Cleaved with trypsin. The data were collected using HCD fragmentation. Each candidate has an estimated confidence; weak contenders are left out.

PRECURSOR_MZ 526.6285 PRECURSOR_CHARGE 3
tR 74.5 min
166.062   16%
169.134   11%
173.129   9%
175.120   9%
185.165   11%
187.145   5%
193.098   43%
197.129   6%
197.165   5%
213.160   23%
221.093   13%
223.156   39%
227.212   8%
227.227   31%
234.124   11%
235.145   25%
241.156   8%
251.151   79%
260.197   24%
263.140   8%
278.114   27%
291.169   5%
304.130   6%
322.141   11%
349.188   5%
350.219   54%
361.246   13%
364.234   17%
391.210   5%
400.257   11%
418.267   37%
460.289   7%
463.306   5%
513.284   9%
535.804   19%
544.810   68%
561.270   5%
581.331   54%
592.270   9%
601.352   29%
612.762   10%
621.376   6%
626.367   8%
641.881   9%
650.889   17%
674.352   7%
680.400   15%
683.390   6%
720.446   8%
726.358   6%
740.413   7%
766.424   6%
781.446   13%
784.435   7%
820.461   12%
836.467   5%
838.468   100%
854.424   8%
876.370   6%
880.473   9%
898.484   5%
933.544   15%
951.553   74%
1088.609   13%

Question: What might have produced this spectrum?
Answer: GGYVLHIGTVYGTLK
Reliability: 99%
Alternatives: n/a

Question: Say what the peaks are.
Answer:
y8	838.468
internal-LH	251.151
y9	951.553
y10++	544.810
y5	581.331
internal-VLH	350.219
internal-GY-CO	193.098
internal-LH-CO	223.156
y4	418.267
y11++	601.352
b3	278.114
internal-YV-CO	235.145
y2	260.197
internal-VL	213.160
y10-H2O++	535.804
y12++	650.889
internal-LHI	364.234
y6	680.400
y9-H2O	933.544
y10	1088.609
internal-GY	221.093
y3	361.246
y7	781.446
y8-H2O	820.461
internal-VL-CO	185.165
y4-H2O	400.257
internal-YGT	322.141
y12-H2O++	641.881
b9-H2O	880.473
internal-YVLH	513.284
internal-YV	263.140
b7	740.413
internal-YGT-H2O	304.130
y5++	291.169
internal-VLHI	463.306
b9	898.484